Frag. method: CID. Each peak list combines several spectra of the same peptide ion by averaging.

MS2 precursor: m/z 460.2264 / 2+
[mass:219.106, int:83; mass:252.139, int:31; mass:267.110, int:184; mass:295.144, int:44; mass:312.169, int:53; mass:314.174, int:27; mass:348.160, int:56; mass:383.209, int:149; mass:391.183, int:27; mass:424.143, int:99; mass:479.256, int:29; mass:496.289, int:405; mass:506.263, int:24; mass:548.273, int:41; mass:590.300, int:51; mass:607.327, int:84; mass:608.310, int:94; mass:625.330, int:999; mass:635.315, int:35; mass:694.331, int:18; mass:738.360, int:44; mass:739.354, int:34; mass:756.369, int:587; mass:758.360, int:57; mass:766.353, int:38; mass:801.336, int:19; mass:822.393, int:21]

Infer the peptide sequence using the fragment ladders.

The uncharged mass of the precursor at m/z 460.2264 (2+) is 918.438 Da.

y-ion series, C-terminus onward, starting at 19.018 (water plus a proton):
y2 312.169: +293.151 = possibly H + R
y3 383.209: +71.040 = A
y4 496.289: +113.080 = L/I
y5 625.330: +129.041 = E
y6 756.369: +131.039 = M
Last y ion to whole peptide (MH+): 163.08 = Y

Reading, N- to C-terminus: YMELA<293.151> (unresolved stretches are given as masses). Read L as L or I.

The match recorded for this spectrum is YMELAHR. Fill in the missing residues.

293.151 = HR (calculated 293.160)
The whole peptide comes to 918.438 Da, against 918.438 measured.

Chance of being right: 99%
What each peak is: 267.110 (a2), 295.144 (y2-NH3), 312.169 (y2), 383.209 (y3), 424.143 (b3), 479.256 (y4-NH3), 496.289 (y4), 607.327 (y5-H2O), 608.310 (y5-NH3), 625.330 (y5), 738.360 (y6-H2O), 739.354 (y6-H2O+i), 756.369 (y6)